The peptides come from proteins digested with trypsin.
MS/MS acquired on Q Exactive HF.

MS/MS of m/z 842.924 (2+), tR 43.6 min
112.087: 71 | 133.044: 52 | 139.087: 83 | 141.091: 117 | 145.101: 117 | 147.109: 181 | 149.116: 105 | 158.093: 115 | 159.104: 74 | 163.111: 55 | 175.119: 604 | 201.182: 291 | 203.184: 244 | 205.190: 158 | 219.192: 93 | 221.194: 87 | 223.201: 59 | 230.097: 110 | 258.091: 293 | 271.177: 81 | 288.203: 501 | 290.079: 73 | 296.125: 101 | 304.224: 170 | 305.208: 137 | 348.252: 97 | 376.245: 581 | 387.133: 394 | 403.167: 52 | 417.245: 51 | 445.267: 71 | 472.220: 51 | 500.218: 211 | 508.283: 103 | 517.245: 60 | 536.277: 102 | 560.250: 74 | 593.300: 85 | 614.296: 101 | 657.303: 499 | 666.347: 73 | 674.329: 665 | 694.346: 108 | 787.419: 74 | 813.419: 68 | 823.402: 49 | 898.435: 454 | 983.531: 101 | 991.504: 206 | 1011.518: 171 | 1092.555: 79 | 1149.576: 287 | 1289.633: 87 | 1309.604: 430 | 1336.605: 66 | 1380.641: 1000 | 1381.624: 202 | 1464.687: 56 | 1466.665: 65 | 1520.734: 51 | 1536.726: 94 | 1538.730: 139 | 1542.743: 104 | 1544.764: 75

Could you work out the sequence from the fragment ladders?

The precursor, m/z 842.924 with charge state 2+, has neutral mass 1683.833 Da.

Take water plus a proton (19.018) as the start and read the y series from the C-terminus:
y1 175.119: +156.101 = R
y2 288.203: +113.084 = L/I
y3 417.245: +129.042 = E
y5 674.329: +257.084 = a gap that could be C(+57.02) + P, or E + Q
y6 787.419: +113.090 = L/I
y8 991.504: +204.085 = a gap that could be F + G
y9 1092.555: +101.051 = T
y10 1149.576: +57.021 = G
y11 1309.604: +160.028 = C(+57.02)
Whole peptide (MH+) minus the last y ion: 375.24 = A with the terminal +304.21

Stepping through the b ions from the N-terminus, beginning from a proton (1.007):
b1 376.245: +375.238 = A with the terminal +304.21
b2 536.277: +160.032 = C(+57.02)
b3 593.300: +57.023 = G
b4 694.346: +101.046 = T
b6 898.435: +204.089 = a gap that could be F + G
b7 1011.518: +113.083 = L/I

What the steps support is (+304.21)-AC(+57.02)GT(204.089 Da)L(257.084 Da)ELR; they leave the rest open. I and L are not distinguished.

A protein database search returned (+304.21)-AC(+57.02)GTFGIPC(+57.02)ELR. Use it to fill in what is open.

204.089 = FG (calculated 204.090)
257.084 = PC(+57.02) (calculated 257.083)
The whole peptide comes to 1683.838 Da, against 1683.833 measured.

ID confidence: almost certain
Explained peaks:
- imm. R-NH3, 112.087
- imm. C(cam), 133.044
- y1-NH3, 158.093
- y1, 175.119
- int PC(+57.02)-CO, 230.097
- int PC(+57.02), 258.091
- y2-NH3, 271.177
- y2, 288.203
- int C(+57.02)E, 290.079
- a1, 348.252
- b1, 376.245
- int PC(+57.02)E, 387.133
- int C(+57.02)EL, 403.167
- y3, 417.245
- int IPC(+57.02)E, 500.218
- a2, 508.283
- b2, 536.277
- y4-NH3, 560.250
- b3, 593.300
- y5-NH3, 657.303
- y5, 674.329
- b4, 694.346
- y6, 787.419
- b5-H2O, 823.402
- b6, 898.435
- a7, 983.531
- y8, 991.504
- b7, 1011.518
- y9, 1092.555
- y10, 1149.576
- y11, 1309.604